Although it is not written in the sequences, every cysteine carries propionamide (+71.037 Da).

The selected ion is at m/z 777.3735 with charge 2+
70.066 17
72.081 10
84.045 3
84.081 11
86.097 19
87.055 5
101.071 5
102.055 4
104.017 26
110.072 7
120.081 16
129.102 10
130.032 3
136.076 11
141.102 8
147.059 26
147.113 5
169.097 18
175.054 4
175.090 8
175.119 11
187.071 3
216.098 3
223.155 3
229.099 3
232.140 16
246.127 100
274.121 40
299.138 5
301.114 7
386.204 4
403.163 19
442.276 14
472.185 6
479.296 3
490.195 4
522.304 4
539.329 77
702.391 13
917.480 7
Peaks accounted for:
  70.066 imm. P
  72.081 imm. V
  84.045 imm. E-H2O
  86.097 imm. L/I
  101.071 imm. Q
  102.055 imm. E
  120.081 imm. F
  136.076 imm. Y
  147.059 a1
  175.119 y1
  216.098 SQ internal
  232.140 y2
  246.127 a2
  274.121 b2
  403.163 b3
  442.276 y4
  472.185 b4-H2O
  490.195 b4
  522.304 y5-NH3
  539.329 y5
  702.391 y6
  917.480 y8
Call: CVESFSQYPPLGR (confidence 99%)
Modified residues: only the fixed ones
Chemical formula: C69H104N18O21S
Monoisotopic mass: 1552.7344 Da
Protein: Elongation factor 1-alpha 2 (EEF1A2, Q05639)
Location: 411-423
Protein's organism: Homo sapiens
Measured neutral mass: 1552.732 Da
Peptide ends: one end was not made by the enzyme
Residues the ladder does not order: C1-V2, S6-Q7, P10-L11

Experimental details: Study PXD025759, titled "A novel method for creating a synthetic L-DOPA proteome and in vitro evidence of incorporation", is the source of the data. Sample from Homo sapiens. Sample details: strain: SH-SY5Y; material: cell lysate tryptic digest (pooled, untreated cells); treatment: none (unconverted control digest); dose: none. Proteins were subjected to digestion with trypsin. For these measurements the instrument was Q Exactive.